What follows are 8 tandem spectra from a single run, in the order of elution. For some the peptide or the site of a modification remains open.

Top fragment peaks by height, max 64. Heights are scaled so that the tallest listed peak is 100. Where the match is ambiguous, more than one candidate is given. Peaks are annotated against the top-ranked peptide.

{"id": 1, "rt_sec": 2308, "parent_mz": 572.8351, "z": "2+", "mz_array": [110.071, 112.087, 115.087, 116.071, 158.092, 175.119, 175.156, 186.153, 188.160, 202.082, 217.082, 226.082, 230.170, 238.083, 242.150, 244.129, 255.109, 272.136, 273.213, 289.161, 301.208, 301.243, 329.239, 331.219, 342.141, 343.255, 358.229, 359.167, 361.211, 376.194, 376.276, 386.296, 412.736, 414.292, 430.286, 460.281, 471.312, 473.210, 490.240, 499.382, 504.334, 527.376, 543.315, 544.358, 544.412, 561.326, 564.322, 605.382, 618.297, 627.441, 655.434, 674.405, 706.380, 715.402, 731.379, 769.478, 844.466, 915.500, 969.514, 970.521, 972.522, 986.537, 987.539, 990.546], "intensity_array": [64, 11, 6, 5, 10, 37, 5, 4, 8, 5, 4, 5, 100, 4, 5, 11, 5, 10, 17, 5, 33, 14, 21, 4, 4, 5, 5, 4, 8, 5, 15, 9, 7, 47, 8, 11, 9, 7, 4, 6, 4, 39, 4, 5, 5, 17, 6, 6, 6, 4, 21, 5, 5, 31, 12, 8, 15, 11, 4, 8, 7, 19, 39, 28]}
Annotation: 112.087 is imm R-NH3; 158.092 is y(1)-NH3; 175.119 is y(1); 230.170 is cleaved tag; 272.136 is y(2)-NH3; 273.213 is a(1); 289.161 is y(2); 301.208 is b(1); 359.167 is y(3)-NH3; 376.194 is y(3); 386.296 is a(2); 414.292 is b(2); 473.210 is y(4)-NH3; 490.240 is y(4); 499.382 is a(3); 527.376 is b(3); 564.322 is parent-NH3 2+; 618.297 is y(5); 627.441 is a(4); 655.434 is b(4); 731.379 is y(6); 769.478 is b(5); 844.466 is y(7)
Leading candidate: [TMT6plex]-ALLQNSNR, probability 99%
Modified residues: a TMT 6/10/11-plex tag on the N-terminus
Source protein: Ubiquitin carboxyl-terminal hydrolase 48 (USP48, Q86UV5)
Location: 153-160
Taxon: Homo sapiens
Measured neutral mass: 1143.656 Da
Cleavage: one end was not made by the enzyme

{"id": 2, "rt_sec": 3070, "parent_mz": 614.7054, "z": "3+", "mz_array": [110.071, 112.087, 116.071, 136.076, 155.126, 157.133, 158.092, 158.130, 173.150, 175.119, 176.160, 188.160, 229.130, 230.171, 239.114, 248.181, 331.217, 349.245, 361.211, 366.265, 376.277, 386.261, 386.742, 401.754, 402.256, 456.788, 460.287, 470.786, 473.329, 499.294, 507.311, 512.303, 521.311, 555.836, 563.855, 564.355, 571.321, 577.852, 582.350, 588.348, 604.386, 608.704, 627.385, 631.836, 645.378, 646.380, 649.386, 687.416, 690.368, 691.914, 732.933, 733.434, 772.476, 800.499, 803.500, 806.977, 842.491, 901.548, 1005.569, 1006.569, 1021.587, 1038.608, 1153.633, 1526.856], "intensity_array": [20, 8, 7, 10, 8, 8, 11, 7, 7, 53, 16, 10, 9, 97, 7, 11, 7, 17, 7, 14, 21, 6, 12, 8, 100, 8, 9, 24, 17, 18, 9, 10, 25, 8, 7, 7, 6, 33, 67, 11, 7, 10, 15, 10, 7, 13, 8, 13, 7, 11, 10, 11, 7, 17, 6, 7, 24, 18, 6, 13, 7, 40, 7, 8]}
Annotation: 110.071 is imm H; 112.087 is imm R-NH3; 158.092 is y(1)-NH3; 175.119 is y(1); 229.130 is y(2)-NH3; 230.171 is cleaved tag; 239.114 is int(HT); 331.217 is b(1); 402.256 is b(3) 2+; 460.287 is y(4); 470.786 is b(4) 2+; 512.303 is b(5)-H2O 2+; 521.311 is b(5) 2+; 571.321 is y(5)-NH3; 577.852 is b(6) 2+; 588.348 is y(5); 627.385 is b(7) 2+; 687.416 is y(6); 732.933 is b(9)-H2O 2+; 733.434 is b(9)-H2O 2+ 13C; 800.499 is y(7); 803.500 is b(3); 901.548 is y(8); 1021.587 is y(9)-NH3; 1038.608 is y(9); 1153.633 is y(10)
Leading candidate: [TMT6plex]-TK[TMT6plex]DHTLVQTIAR as its M+1 isotope, probability 99%
Modified residues: a TMT 6/10/11-plex tag on the N-terminus and a TMT 6/10/11-plex tag on K2
Source protein: Ribosomal RNA processing protein 1 homolog B (RRP1B, Q14684)
Location: 203-214
Taxon: Homo sapiens
Measured neutral mass: 1841.094 Da (M+1 peak)

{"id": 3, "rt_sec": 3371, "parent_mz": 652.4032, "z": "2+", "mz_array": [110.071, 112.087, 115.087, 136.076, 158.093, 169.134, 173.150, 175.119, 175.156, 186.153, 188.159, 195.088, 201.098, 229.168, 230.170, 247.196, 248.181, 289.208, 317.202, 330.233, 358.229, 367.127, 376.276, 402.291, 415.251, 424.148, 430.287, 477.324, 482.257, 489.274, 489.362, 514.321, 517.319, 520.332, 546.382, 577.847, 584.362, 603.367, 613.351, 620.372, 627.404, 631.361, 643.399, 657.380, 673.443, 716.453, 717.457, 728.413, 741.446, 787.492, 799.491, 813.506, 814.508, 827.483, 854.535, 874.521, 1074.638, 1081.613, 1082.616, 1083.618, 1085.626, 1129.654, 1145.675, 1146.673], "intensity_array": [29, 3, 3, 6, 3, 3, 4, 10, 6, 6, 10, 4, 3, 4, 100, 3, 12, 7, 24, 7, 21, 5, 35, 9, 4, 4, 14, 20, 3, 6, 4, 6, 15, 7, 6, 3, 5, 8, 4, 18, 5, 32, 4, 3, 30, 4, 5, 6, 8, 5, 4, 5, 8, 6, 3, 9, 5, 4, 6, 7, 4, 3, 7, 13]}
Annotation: 230.170 is cleaved tag; 289.208 is a(1); 317.202 is b(1); 376.276 is y(1); 402.291 is a(2); 430.287 is b(2); 477.324 is y(2); 517.319 is b(3); 603.367 is a(4); 613.351 is b(4)-H2O; 631.361 is b(4); 643.399 is parent-H2O 2+; 673.443 is y(4); 728.413 is b(5); 787.492 is y(5); 799.491 is a(6); 827.483 is b(6); 874.521 is y(6)
Leading candidate: [TMT6plex]-SISNPVTK[TMT6plex], probability 99%
Modified residues: a TMT 6/10/11-plex tag on the N-terminus and a TMT 6/10/11-plex tag on K8
Source protein: mRNA-capping enzyme (RNGTT, O60942)
Location: 548-555
Taxon: Homo sapiens
Measured neutral mass: 1302.792 Da
Cleavage: one end was not made by the enzyme

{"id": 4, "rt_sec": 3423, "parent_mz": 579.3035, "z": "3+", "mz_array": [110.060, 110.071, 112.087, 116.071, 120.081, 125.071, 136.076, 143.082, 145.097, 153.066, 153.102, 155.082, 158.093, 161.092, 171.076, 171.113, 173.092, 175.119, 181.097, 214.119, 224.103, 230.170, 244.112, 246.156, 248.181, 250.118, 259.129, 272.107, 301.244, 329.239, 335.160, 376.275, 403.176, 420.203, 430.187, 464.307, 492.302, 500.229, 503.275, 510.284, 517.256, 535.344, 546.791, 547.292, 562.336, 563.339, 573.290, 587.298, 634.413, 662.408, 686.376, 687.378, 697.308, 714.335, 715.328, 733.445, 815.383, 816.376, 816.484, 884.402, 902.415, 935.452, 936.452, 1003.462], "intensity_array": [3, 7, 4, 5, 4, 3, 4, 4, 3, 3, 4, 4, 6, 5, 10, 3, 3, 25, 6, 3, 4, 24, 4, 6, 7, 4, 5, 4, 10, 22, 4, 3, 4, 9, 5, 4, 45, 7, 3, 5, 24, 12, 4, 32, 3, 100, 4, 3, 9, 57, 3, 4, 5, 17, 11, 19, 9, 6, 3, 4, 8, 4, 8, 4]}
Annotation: 112.087 is imm R-NH3; 136.076 is imm Y; 145.097 is int(AT-CO); 153.102 is int(T[-18.0106]P-CO); 155.082 is int(AT-H2O); 158.093 is y(1)-NH3; 171.113 is int(AV); 173.092 is int(AT); 175.119 is y(1); 181.097 is int(T[-18.0106]P); 230.170 is cleaved tag; 244.112 is int(PC[+71.0371]-CO); 246.156 is y(2); 259.129 is y(4) 2+; 272.107 is int(PC[+71.0371]); 301.244 is a(1); 329.239 is b(1); 403.176 is y(3)-NH3; 420.203 is y(3); 464.307 is a(2); 492.302 is b(2); 500.229 is y(4)-NH3; 517.256 is y(4); 535.344 is a(3); 563.339 is b(3); 634.413 is a(4); 662.408 is b(4); 697.308 is y(6)-NH3; 714.335 is y(6); 733.445 is b(5); 815.383 is y(7); 816.484 is b(6)-H2O; 884.402 is y(8)-H2O; 902.415 is y(8); 1003.462 is y(9)
Leading candidate: [+229.1629]-VYAVATSTNT[-18.0106]PC[+71.0371]AR, probability 40%
Measured neutral mass: 1734.889 Da

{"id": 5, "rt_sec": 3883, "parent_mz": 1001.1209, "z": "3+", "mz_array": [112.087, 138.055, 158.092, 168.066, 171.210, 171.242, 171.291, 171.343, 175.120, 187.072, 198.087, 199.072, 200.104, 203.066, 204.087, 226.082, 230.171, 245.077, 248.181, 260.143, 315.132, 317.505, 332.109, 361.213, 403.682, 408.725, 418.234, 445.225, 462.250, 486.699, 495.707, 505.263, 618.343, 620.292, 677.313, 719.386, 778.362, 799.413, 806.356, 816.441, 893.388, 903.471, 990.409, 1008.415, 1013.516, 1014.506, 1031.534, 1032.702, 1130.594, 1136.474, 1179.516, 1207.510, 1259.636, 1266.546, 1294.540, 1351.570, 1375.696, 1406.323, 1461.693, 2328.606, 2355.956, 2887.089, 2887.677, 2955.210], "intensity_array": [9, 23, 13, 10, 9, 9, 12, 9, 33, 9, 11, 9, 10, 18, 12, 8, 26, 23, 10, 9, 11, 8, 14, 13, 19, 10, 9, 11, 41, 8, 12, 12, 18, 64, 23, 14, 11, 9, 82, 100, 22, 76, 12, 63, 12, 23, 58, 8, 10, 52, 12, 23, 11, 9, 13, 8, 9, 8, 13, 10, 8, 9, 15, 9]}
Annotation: 112.087 is imm R-NH3; 158.092 is y(1)-NH3; 175.120 is y(1); 187.072 is int(GE); 200.104 is int(QA); 203.066 is int(SD); 230.171 is cleaved tag; 245.077 is int(DE); 315.132 is int(DQA); 332.109 is int(ESD); 361.213 is b(1); 408.725 is y(7) 2+; 418.234 is b(2); 445.225 is y(3)-NH3; 462.250 is y(3); 505.263 is b(3); 618.343 is y(5); 620.292 is b(4); 677.313 is b(5); 719.386 is y(6); 778.362 is a(6); 799.413 is y(7)-NH3; 806.356 is b(6); 816.441 is y(7); 893.388 is b(7); 903.471 is y(8); 990.409 is b(8)-H2O; 1008.415 is b(8); 1013.516 is y(9)-H2O; 1014.506 is y(9)-NH3; 1031.534 is y(9); 1130.594 is y(10); 1136.474 is b(9); 1179.516 is a(10); 1207.510 is b(10); 1259.636 is y(11); 1266.546 is a(11); 1294.540 is b(11); 1351.570 is b(12); 1461.693 is y(13)
Leading candidate: [+229.1629]-MGSDGESDQASGTSSDEVQSPTGVC[+71.0371]LR as its M+1 isotope, probability 90%
Source protein: Cyclin-dependent kinase 17 (CDK17, Q00537)
Location: 103-129
Taxon: Homo sapiens
Measured neutral mass: 3000.341 Da (M+1 peak)

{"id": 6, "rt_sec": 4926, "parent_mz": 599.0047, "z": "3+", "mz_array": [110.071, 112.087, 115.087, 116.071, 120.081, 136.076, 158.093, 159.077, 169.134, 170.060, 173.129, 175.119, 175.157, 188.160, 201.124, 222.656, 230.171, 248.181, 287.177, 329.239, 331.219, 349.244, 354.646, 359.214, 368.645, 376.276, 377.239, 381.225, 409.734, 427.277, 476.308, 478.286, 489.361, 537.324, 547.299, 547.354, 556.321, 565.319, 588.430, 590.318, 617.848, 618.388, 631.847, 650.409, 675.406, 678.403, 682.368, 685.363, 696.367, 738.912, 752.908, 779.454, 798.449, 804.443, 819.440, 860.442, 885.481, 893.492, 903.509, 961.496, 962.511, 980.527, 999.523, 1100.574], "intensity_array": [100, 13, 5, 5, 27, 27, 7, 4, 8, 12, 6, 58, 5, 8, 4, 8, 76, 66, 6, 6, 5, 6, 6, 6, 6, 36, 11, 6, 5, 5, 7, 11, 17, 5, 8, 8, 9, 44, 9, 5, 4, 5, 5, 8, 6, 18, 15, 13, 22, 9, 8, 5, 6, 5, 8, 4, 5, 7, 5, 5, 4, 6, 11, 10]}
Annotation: 112.087 is imm R-NH3; 120.081 is imm F; 158.093 is y(1)-NH3; 175.119 is y(1); 222.656 is y(3) 2+; 230.171 is cleaved tag; 287.177 is y(4) 2+; 331.219 is y(2); 349.244 is a(1); 377.239 is b(1); 427.277 is y(3)-NH3; 478.286 is b(2); 537.324 is a(3); 556.321 is y(4)-NH3; 565.319 is b(3); 650.409 is a(4); 678.403 is b(4); 685.363 is y(5)-NH3; 779.454 is b(5); 798.449 is y(6)-NH3; 885.481 is y(7)-NH3; 893.492 is b(7); 962.511 is b(8)-H2O; 980.527 is b(8); 999.523 is y(9)-NH3; 1100.574 is y(10)-NH3
Leading candidate: [TMT6plex]-FTSLTGGSLEELRR, probability 99%
Modified residues: a TMT 6/10/11-plex tag on the N-terminus
Source protein: DNA-dependent protein kinase catalytic subunit (PRKDC, P78527)
Location: 1699-1712
Taxon: Homo sapiens
Measured neutral mass: 1793.992 Da
Cleavage: one end was not made by the enzyme

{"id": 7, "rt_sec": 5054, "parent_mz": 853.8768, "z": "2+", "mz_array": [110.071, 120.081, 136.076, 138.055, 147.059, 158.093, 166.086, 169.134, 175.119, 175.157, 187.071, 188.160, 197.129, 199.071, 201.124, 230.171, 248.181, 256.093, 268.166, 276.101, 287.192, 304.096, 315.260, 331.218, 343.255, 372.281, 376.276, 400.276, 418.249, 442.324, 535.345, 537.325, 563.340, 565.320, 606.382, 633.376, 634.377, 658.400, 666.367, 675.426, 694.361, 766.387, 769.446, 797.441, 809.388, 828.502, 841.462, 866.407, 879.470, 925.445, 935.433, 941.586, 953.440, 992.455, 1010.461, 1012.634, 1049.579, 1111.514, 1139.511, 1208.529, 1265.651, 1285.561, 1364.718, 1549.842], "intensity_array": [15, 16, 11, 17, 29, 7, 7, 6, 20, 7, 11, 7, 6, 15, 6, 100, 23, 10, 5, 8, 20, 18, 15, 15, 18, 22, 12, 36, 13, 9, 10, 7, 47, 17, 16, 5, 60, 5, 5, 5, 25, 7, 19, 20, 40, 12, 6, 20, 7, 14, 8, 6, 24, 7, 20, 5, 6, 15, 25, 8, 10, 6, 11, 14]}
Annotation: 120.081 is imm F; 166.086 is y(1); 230.171 is cleaved tag; 331.218 is b(1); 418.249 is b(2); 537.325 is a(3); 565.320 is b(3); 666.367 is a(4); 694.361 is b(4); 809.388 is b(5); 866.407 is b(6); 925.445 is a(7); 935.433 is b(7)-H2O; 953.440 is b(7); 992.455 is b(8)-H2O; 1010.461 is b(8); 1111.514 is a(9); 1139.511 is b(9)
Leading candidate: [+229.1629]-TSFEDGSGEC[+71.0371]EVF, probability 90%
Source protein: Heat shock 70 kDa protein 4L (HSPA4L, O95757)
Location: 408-420
Taxon: Homo sapiens
Measured neutral mass: 1705.739 Da

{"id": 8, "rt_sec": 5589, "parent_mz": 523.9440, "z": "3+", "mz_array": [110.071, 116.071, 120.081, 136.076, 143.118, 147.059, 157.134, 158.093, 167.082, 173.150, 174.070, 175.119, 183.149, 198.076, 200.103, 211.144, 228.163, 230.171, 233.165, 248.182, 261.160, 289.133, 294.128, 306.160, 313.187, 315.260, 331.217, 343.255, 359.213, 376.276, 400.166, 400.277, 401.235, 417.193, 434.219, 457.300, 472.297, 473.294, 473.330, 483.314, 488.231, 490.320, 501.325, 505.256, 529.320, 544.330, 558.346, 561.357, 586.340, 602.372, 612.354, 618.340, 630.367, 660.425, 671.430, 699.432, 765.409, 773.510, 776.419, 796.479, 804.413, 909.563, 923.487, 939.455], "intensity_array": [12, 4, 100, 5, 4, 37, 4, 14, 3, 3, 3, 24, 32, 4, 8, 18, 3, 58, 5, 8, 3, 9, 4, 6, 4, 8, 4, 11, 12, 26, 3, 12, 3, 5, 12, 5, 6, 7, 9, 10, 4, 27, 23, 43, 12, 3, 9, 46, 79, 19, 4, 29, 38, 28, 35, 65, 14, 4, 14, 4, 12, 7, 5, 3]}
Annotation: 120.081 is imm F; 158.093 is y(1)-NH3; 175.119 is y(1); 230.171 is cleaved tag; 289.133 is y(2)-NH3; 306.160 is y(2); 313.187 is int(LAQ); 315.260 is a(1); 343.255 is b(1); 400.277 is b(2); 417.193 is y(3)-NH3; 434.219 is y(3); 473.330 is a(3); 483.314 is b(3)-H2O; 488.231 is y(4)-NH3; 501.325 is b(3); 505.256 is y(4); 602.372 is a(4); 612.354 is b(4)-H2O; 618.340 is y(5); 630.367 is b(4); 765.409 is y(6); 776.419 is a(5); 804.413 is b(5); 939.455 is y(7)
Leading candidate: [+229.1629]-LGTEC[+71.0371]FLAQMR as its M+1 isotope, probability 90%
Source protein: Centromere/kinetochore protein zw10 homolog (ZW10, O43264)
Location: 584-594
Taxon: Homo sapiens
Measured neutral mass: 1568.810 Da (M+1 peak)

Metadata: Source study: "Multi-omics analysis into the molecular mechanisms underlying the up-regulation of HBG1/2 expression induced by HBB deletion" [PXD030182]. Taxonomy: Homo sapiens. Proteins were digested with trypsin. Fragment spectra were generated by HCD and measured on LTQ Orbitrap.